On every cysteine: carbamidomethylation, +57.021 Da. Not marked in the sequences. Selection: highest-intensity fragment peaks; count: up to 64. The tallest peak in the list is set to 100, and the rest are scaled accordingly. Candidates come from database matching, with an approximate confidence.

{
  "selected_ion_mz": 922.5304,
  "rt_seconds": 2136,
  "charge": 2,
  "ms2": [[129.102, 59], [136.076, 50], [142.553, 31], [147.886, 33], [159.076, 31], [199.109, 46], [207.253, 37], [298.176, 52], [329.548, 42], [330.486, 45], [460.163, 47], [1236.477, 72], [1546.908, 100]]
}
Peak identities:
1546.908  y14
298.176  b3
129.102  y1-H2O
Best match: VPTPNVSLVDLSLSFKK
P(correct): 0.60
Also possible: none

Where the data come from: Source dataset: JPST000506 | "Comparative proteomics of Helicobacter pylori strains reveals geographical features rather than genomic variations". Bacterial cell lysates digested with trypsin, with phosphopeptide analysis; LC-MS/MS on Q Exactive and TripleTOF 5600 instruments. Sample details: organism: Helicobacter pylori. Peptides were generated by digestion with trypsin.